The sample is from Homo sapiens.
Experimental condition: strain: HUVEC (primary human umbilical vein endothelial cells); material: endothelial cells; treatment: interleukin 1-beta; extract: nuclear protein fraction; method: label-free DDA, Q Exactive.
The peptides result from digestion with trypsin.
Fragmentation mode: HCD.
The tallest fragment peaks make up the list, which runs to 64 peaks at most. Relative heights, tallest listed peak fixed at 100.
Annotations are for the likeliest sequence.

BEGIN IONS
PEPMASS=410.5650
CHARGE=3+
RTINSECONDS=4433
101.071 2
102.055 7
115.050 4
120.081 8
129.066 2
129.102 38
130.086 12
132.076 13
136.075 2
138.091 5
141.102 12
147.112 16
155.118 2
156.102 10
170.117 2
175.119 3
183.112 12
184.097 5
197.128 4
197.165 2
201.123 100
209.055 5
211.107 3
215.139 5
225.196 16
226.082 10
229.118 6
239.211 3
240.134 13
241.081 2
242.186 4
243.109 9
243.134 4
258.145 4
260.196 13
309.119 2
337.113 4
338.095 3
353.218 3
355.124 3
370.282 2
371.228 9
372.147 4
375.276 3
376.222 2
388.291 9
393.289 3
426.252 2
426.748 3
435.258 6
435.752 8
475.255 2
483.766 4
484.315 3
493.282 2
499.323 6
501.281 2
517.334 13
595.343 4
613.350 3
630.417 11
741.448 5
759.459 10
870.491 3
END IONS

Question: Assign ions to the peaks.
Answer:
mz,ion
147.112,y1+
260.196,y2+
388.291,y3+
517.334,y4+
630.417,y5+
759.459,y6+
501.281,y8++
229.118,b2+
129.102,y1-H2O+
130.086,y1-NH3+
242.186,y2-H2O+
370.282,y3-H2O+
499.323,y4-H2O+
741.448,y6-H2O+
371.228,y6-H2O++
870.491,y7-NH3+
435.258,y7-H2O++
435.752,y7-NH3++
211.107,b2-H2O+
201.123,a2+
215.139,internal EI-CO
240.134,internal EK-H2O
243.109,internal NQ
243.134,internal EI
258.145,internal EK
372.147,internal NQE
484.315,internal IEKL
101.071,Imm-Q
102.055,Imm-E

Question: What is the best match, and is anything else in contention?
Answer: DLNQEIEKLK
Confidence: very strong, 99%